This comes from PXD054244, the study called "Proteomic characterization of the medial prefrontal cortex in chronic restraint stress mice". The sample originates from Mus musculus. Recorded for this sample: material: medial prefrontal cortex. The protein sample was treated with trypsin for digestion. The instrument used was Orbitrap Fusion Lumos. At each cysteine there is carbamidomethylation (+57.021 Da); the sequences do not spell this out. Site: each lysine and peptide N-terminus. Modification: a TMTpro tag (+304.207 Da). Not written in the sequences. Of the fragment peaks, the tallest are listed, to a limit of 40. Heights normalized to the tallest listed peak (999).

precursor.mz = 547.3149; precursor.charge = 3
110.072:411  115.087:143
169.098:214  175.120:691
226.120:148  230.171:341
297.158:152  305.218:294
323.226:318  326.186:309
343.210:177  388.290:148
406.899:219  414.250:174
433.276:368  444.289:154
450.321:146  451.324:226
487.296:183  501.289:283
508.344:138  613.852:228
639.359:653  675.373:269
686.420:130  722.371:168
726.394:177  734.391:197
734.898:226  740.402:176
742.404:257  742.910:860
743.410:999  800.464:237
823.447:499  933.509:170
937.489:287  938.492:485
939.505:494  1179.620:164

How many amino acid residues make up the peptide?
Peptide length = 12 residues.

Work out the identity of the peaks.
[(175.120, "y1 +R"), (343.210, "y3 +PA"), (414.250, "y4 +A"), (639.359, "y6 +PQ"), (726.394, "y7 +S"), (823.447, "y8 +P"), (937.489, "y9 +N"), (1179.620, "y11 +LE"), (501.289, "b6++"), (613.852, "b8++ +PQ"), (326.186, "y3-NH3"), (686.420, "b3-NH3"), (800.464, "b4-NH3"), (297.158, "internal PQA"), (305.218, "whole tag")]

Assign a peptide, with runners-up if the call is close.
{"RLENPSPQAPAR": "99%"}

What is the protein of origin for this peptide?
ProSAAS (Pcsk1n, Q9QXV0), residues 242 to 253.